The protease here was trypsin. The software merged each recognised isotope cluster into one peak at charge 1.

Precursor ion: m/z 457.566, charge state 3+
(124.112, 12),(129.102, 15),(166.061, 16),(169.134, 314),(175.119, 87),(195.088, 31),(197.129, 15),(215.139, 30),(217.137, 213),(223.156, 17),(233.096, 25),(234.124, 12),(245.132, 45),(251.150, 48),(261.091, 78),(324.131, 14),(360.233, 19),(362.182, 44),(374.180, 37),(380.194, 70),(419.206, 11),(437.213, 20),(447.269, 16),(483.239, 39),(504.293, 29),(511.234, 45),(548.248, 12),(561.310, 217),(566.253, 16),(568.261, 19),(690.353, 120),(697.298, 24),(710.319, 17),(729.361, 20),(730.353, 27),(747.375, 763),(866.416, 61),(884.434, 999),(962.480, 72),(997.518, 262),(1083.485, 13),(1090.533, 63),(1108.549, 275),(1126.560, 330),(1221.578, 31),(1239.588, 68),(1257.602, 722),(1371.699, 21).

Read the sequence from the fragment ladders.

Precursor m/z 457.566, charge 3+, neutral mass 1369.676 Da.

y series, read from the C-terminus, beginning at water plus a proton (19.018):
y1 175.119: +156.101 = R
y3 360.233: +185.114 = a gap, perhaps G + K
y4 447.269: +87.036 = S
y5 504.293: +57.024 = G
y6 561.310: +57.017 = G
y7 690.353: +129.043 = E
y8 747.375: +57.022 = G
y9 884.434: +137.059 = H
y10 997.518: +113.084 = L/I
y11 1126.560: +129.042 = E
y12 1257.602: +131.042 = M
Last y ion to whole peptide (MH+): 113.08 = L/I

From these steps alone: LMELHGEGGS(185.114 Da)R. L stands for leucine or isoleucine, which have the same mass.

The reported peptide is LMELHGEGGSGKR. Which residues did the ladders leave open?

185.114 Da is GK, whose residues add up to 185.116.
Whole peptide: calculated 1369.677 Da, measured 1369.676.

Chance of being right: 0.99
Fragment matches:
175.119  y1+
360.233  y3+
447.269  y4+
504.293  y5+
561.310  y6+
690.353  y7+
747.375  y8+
884.434  y9+
997.518  y10+
1126.560  y11+
1257.602  y12+
245.132  b2+
729.361  y8-H2O+
730.353  y8-NH3+
866.416  y9-H2O+
1108.549  y11-H2O+
1239.588  y12-H2O+
217.137  a2+
195.088  internal HG
223.156  internal LH-CO
233.096  internal ME-CO
251.150  internal LH
261.091  internal ME
324.131  internal HGE
362.182  internal ELH-H2O
380.194  internal ELH
437.213  internal ELHG
511.234  internal MELH